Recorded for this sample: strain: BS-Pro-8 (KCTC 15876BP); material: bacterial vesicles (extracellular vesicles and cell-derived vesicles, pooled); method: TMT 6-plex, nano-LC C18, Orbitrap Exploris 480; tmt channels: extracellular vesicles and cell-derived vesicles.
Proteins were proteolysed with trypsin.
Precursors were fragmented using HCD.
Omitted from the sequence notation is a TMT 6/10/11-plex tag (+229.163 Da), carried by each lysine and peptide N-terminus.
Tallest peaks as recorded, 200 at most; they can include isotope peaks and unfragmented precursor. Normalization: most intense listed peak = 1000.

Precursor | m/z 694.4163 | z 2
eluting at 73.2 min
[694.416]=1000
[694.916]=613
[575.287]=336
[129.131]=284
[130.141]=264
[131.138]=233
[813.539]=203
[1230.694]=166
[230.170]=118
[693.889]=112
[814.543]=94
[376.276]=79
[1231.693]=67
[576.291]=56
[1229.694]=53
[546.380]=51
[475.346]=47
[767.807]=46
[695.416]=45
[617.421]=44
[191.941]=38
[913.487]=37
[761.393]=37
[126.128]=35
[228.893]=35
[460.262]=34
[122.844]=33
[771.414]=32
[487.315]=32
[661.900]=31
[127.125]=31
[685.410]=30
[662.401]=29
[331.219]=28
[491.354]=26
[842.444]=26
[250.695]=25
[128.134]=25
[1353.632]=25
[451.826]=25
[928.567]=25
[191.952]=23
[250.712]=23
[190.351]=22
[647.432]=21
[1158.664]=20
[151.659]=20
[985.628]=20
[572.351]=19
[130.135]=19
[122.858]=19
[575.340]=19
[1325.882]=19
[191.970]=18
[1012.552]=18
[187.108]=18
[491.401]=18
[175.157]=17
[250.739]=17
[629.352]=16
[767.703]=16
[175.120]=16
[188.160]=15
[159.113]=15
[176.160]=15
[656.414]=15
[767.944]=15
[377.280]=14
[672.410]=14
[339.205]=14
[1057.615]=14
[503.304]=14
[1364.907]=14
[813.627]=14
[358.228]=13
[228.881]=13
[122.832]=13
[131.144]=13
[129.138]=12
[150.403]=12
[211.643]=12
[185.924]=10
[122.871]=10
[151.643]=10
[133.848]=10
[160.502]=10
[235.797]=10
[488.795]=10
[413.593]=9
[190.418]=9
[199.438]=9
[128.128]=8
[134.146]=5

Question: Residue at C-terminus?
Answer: Lysine, symbol K.

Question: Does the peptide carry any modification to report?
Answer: No, none.

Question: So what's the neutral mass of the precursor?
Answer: The calculation (m/z − 1.00728) × 2 returns 1386.818 Da.

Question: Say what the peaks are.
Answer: 376.276 is y1+ +K; 475.346 is y2+ +V; 546.380 is y3+ +A; 617.421 is y4+ +A; 813.539 is y6+ +PV; 928.567 is y7+ +D; 1057.615 is y8+ +E; 331.219 is b1+ +T; 460.262 is b2+ +E; 575.287 is b3+ +D; 771.414 is b5+ +PV; 842.444 is b6+ +A; 913.487 is b7+ +A; 1012.552 is b8+ +V; 685.410 is precursor-H2O++; 694.416 is precursor++; 339.205 is PVAA internal; 230.170 is tag ion; 126.128 is tag reporter; 127.125 is tag reporter; 128.128 is tag reporter; 128.134 is tag reporter; 129.131 is tag reporter; 129.138 is tag reporter; 130.135 is tag reporter; 130.141 is tag reporter; 131.138 is tag reporter; 131.144 is tag reporter; 377.280 is y1+ 13C; 576.291 is b3+ 13C; 694.916 is precursor++ 13C; 695.416 is precursor++ 13C2; 814.543 is y6+ 13C

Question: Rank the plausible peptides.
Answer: TEDPVAAVK [99%]

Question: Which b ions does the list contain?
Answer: b1, b2, b3, b5, b6, b7 and b8.

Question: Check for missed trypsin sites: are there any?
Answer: It has none.